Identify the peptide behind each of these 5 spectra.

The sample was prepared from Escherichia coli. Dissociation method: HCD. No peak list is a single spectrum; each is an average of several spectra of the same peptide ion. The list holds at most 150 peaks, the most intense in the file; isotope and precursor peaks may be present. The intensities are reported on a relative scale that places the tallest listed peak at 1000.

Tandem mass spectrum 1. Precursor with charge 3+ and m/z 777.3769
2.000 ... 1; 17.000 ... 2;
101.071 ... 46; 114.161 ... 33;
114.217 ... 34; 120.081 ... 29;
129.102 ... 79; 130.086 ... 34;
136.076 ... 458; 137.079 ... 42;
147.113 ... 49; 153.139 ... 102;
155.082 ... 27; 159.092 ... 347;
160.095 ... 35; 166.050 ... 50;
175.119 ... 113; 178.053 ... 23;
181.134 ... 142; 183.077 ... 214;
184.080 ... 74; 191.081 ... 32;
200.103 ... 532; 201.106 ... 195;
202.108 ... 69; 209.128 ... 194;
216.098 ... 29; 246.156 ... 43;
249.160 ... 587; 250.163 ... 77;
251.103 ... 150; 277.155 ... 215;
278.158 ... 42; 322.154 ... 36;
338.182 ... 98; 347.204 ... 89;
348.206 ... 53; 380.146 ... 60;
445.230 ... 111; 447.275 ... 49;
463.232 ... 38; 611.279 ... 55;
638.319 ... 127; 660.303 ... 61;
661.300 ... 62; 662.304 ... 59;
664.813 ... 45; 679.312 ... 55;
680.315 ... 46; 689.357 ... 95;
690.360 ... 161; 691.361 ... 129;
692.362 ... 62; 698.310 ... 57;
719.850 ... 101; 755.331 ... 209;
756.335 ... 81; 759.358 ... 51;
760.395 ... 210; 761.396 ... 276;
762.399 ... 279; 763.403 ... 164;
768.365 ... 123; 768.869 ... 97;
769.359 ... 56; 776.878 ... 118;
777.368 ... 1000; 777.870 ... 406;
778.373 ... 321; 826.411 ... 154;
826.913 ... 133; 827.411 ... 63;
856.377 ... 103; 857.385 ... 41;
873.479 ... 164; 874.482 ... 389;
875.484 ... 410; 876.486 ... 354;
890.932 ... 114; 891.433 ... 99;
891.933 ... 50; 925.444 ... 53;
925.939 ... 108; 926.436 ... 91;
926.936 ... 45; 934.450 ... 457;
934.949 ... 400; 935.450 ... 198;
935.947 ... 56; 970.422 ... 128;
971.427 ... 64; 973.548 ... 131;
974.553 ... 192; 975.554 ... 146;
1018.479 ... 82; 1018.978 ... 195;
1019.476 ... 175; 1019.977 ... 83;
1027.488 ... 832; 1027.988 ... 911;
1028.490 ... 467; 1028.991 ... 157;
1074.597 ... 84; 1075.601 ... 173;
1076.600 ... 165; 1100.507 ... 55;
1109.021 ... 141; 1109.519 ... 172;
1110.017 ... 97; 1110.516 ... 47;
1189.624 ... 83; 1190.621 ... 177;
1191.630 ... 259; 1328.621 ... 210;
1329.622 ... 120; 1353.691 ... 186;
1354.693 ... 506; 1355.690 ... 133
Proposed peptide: IYWSEVRINAQNTGSSGEYR
Posterior probability: 0.95
Ion assignments: 101.071: imm(Q), 136.076: imm(Y), 137.079: imm(Y) isotope, 159.092: imm(W), 160.095: imm(W) isotope, 175.119: y1, 200.103: int AQ, 201.106: int AQ isotope, 202.108: int AQ 2nd isotope, 216.098: int NT, 249.160: a2, 250.163: a2 isotope, 277.155: b2, 278.158: b2 isotope, 338.182: y2, 463.232: b3, 611.279: y5, 661.300: b5-H2O, 679.312: b5, 680.315: b5 isotope, 698.310: y6, 755.331: y7, 756.335: y7 isotope, 768.365: y14-NH3^2+, 768.869: y14-NH3^2+ isotope, 769.359: y14-NH3^2+ 2nd isotope, 777.368: prec^3+, 826.411: y15^2+, 826.913: y15^2+ isotope, 827.411: y15^2+ 2nd isotope, 856.377: y8, 857.385: y8 isotope, 890.932: y16^2+, 891.433: y16^2+ isotope, 891.933: y16^2+ 2nd isotope, 925.444: y17-H2O^2+, 925.939: y17-NH3^2+, 926.436: y17-NH3^2+ isotope, 926.936: y17-NH3^2+ 2nd isotope, 970.422: y9, 971.427: y9 isotope, 1018.479: y18-H2O^2+, 1018.978: y18-NH3^2+, 1019.476: y18-NH3^2+ isotope, 1019.977: y18-NH3^2+ 2nd isotope, 1027.488: y18^2+, 1027.988: y18^2+ isotope, 1028.490: y18^2+ 2nd isotope, 1028.991: y18^2+ 3rd isotope, 1100.507: y19-NH3^2+, 1109.021: y19^2+, 1109.519: y19^2+ isotope, 1110.017: y19^2+ 2nd isotope, 1110.516: y19^2+ 3rd isotope

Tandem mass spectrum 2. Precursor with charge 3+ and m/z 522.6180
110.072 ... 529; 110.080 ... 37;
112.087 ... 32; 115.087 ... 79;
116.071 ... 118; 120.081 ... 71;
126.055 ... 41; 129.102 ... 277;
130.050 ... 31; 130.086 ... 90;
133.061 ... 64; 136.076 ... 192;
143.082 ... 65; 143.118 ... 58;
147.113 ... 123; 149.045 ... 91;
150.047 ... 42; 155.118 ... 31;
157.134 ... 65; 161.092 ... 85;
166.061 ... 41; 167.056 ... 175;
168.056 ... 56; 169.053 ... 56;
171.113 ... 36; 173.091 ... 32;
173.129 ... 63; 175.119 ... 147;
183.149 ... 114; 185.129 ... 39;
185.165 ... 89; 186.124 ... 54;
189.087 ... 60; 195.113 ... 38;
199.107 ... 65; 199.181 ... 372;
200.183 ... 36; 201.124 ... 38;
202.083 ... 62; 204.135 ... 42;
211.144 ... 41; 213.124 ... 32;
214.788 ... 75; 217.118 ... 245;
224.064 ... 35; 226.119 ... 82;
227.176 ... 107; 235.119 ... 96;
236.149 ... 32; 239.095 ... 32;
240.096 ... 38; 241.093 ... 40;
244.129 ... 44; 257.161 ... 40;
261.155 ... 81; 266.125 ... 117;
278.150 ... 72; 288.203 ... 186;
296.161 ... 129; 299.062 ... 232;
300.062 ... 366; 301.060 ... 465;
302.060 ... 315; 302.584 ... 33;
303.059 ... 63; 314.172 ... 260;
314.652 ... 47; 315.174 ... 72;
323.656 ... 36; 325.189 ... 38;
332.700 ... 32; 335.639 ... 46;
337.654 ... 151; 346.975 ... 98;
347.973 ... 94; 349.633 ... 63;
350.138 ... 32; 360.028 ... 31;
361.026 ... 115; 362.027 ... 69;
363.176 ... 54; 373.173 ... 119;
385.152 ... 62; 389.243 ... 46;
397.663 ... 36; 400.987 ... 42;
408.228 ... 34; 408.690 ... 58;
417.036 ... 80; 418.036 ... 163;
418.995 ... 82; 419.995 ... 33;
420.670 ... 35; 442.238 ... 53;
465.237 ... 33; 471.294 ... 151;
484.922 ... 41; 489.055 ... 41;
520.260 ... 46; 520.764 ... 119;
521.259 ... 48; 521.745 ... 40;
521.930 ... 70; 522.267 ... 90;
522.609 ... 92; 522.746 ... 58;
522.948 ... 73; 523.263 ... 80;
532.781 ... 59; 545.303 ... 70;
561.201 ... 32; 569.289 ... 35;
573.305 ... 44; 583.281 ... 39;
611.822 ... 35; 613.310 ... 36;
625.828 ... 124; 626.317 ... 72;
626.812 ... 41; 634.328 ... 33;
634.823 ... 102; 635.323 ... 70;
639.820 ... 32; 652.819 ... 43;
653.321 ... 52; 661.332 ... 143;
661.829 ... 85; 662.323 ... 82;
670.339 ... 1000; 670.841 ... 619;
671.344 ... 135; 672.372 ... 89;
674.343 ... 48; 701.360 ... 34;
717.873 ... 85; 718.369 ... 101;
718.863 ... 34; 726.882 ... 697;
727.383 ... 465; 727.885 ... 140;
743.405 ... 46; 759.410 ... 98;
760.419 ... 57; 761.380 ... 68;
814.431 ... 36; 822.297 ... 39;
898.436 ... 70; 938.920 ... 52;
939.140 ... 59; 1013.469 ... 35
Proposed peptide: ILAVRDHSEQELR
Posterior probability: 0.99
Ion assignments: 110.072: imm(H), 112.087: imm(R-NH3), 175.119: y1, 199.181: a2, 200.183: a2 isotope, 227.176: b2, 288.203: y2, 442.238: int AVRD, 484.922: y12^3+, 545.303: y4, 634.823: y10^2+, 635.323: y10^2+ isotope, 639.820: b11^2+, 661.332: y11-H2O^2+, 661.829: y11-H2O^2+ isotope, 662.323: y11-H2O^2+ 2nd isotope, 670.339: y11^2+, 670.841: y11^2+ isotope, 671.344: y11^2+ 2nd isotope, 674.343: y5, 717.873: y12-H2O^2+, 718.369: y12-NH3^2+, 718.863: y12-NH3^2+ isotope, 726.882: y12^2+, 727.383: y12^2+ isotope, 727.885: y12^2+ 2nd isotope, 761.380: y6, 898.436: y7, 1013.469: y8

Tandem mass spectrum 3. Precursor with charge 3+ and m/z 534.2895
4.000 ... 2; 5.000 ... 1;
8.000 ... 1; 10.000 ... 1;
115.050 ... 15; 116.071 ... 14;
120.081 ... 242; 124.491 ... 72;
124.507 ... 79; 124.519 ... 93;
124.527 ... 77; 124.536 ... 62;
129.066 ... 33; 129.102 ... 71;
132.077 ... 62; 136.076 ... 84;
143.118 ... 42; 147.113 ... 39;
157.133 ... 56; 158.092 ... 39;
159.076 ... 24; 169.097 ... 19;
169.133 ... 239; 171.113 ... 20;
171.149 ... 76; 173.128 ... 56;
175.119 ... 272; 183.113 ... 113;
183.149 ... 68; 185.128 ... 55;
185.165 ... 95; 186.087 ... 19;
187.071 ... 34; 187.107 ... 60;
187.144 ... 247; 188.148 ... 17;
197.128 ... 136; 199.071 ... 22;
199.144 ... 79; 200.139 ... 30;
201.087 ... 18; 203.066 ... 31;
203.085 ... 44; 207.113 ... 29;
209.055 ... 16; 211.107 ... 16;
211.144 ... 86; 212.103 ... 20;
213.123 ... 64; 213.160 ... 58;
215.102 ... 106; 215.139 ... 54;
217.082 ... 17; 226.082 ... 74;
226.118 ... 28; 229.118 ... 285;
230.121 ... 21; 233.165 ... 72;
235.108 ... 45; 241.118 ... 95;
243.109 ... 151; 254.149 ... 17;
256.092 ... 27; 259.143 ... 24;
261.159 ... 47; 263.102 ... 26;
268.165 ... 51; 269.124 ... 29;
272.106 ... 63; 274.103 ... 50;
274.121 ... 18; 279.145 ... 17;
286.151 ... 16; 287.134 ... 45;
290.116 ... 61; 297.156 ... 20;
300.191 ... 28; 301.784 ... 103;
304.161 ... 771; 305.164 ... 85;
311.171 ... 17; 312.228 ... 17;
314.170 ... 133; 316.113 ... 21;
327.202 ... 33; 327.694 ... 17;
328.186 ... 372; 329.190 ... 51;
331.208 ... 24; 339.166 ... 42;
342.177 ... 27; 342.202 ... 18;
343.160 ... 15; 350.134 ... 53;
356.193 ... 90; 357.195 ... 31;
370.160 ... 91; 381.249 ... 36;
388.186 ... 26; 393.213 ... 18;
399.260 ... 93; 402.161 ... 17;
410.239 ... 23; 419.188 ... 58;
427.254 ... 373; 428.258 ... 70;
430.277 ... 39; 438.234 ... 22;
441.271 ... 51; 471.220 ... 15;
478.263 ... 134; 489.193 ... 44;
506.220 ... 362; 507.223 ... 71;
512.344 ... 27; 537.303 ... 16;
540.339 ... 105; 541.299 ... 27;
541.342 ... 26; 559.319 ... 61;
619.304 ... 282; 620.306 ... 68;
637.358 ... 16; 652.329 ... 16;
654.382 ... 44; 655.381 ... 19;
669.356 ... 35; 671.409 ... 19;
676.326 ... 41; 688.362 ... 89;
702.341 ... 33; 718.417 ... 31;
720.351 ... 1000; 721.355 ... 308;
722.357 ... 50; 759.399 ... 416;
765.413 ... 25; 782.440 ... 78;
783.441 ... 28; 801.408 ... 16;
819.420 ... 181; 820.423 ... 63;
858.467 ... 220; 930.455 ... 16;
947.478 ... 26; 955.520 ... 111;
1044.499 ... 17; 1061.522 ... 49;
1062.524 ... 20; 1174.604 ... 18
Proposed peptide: IDVVINQVTISDER
Posterior probability: 0.99
Ion assignments: 158.092: y1-NH3, 171.149: int VV-CO, 175.119: y1, 185.165: int VI-CO, 187.107: int DV-CO, 187.144: int TI-CO, 188.148: int TI-CO isotope, 197.128: int TI-H2O, 199.144: int VV, 203.066: int SD, 211.107: b2-H2O, 213.160: int VI, 215.102: int DV, 215.139: int TI, 229.118: b2, 230.121: b2 isotope, 243.109: int NQ, 286.151: y2-H2O, 287.134: y2-NH3, 300.191: a3, 304.161: y2, 305.164: y2 isotope, 312.228: int VVI, 314.170: int DVV, 327.202: int VIN, 328.186: b3, 329.190: b3 isotope, 342.177: int NQV, 356.193: int INQ, 357.195: int INQ isotope, 399.260: a4, 402.161: y3-NH3, 419.188: y3, 427.254: b4, 428.258: b4 isotope, 489.193: y4-NH3, 506.220: y4, 507.223: y4 isotope, 512.344: a5, 540.339: b5, 541.342: b5 isotope, 619.304: y5, 620.306: y5 isotope, 654.382: b6, 655.381: b6 isotope, 702.341: y6-H2O, 720.351: y6, 721.355: y6 isotope, 722.357: y6 2nd isotope, 765.413: b7-NH3, 782.440: b7, 783.441: b7 isotope, 801.408: y7-H2O, 819.420: y7, 820.423: y7 isotope, 930.455: y8-NH3, 947.478: y8, 1044.499: y9-NH3, 1061.522: y9, 1062.524: y9 isotope, 1174.604: y10

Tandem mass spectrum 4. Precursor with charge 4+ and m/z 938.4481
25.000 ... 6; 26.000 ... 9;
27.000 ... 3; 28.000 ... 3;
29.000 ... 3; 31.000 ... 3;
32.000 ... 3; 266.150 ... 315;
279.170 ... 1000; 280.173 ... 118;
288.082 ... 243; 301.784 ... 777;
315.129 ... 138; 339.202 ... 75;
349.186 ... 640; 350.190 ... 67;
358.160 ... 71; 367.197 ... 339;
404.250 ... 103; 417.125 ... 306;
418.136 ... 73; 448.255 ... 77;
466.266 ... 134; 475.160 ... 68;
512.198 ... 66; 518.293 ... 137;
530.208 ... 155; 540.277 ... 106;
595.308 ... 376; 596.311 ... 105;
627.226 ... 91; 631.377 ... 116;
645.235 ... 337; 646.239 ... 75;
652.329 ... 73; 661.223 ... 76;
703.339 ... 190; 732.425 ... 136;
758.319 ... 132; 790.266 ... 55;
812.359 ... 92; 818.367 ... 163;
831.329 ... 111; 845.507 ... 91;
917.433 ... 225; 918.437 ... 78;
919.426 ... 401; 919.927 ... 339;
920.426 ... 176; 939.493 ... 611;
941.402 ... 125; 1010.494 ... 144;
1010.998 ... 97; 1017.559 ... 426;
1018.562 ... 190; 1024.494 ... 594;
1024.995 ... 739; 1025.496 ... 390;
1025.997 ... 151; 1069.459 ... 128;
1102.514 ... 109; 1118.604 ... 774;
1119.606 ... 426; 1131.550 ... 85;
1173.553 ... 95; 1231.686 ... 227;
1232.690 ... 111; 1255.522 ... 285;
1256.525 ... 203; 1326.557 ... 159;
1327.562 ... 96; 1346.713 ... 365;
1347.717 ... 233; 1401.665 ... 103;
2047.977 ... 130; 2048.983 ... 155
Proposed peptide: ITTSHYDVGGAAIDNHGQPLPPATVEGC[Carbamidomethyl]EQADAVLF
Posterior probability: 0.90
Ion assignments: 266.150: int PPA, 279.170: y2, 280.173: y2 isotope, 315.129: int QAD, 339.202: int QPL, 367.197: int PPAT, 418.136: int C[Carbamidomethyl]EQ, 466.266: int PPATV, 475.160: int GC[Carbamidomethyl]EQ, 540.277: b5, 595.308: int PPATVE, 596.311: int PPATVE isotope, 703.339: b6, 818.367: b7, 917.433: b8, 918.437: b8 isotope, 919.426: b18^2+, 919.927: b18^2+ isotope, 920.426: b18^2+ 2nd isotope, 1024.494: b20^2+, 1024.995: b20^2+ isotope, 1025.496: b20^2+ 2nd isotope, 1025.997: b20^2+ 3rd isotope, 1102.514: b11, 1173.553: b12, 1401.665: b14, 2047.977: b20, 2048.983: b20 isotope

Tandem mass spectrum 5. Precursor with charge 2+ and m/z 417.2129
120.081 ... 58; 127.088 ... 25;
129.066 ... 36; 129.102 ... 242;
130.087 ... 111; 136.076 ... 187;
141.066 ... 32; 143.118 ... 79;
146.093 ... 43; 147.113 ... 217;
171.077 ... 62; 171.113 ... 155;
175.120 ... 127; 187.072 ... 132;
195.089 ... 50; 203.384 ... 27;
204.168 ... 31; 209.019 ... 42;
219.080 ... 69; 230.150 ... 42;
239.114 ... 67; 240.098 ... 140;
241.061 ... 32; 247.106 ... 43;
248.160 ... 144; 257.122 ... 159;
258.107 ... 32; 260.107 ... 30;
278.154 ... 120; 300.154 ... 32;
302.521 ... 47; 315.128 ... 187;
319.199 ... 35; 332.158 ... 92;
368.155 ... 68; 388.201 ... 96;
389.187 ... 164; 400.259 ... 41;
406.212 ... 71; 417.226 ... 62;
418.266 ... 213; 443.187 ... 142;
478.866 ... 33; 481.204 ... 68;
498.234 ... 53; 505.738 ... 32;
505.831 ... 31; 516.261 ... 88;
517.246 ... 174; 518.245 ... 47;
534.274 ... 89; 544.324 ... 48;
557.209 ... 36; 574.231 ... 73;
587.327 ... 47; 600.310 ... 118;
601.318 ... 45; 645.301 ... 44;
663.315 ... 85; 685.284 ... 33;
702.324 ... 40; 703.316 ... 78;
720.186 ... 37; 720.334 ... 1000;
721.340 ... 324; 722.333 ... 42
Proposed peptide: IGEQQMK
Posterior probability: 0.99
Ion assignments: 129.102: y1-H2O, 130.087: y1-NH3, 143.118: a2, 147.113: y1, 171.113: b2, 187.072: int GE, 240.098: int EQ-H2O, 257.122: int QQ, 258.107: int EQ, 260.107: int QM, 278.154: y2, 300.154: b3, 315.128: int GEQ, 332.158: y5^2+, 388.201: y3-H2O, 389.187: y3-NH3, 406.212: y3, 443.187: int GEQQ, 516.261: y4-H2O, 517.246: y4-NH3, 518.245: y4-NH3 isotope, 534.274: y4, 645.301: y5-H2O, 663.315: y5, 702.324: y6-H2O, 720.334: y6, 721.340: y6 isotope, 722.333: y6 2nd isotope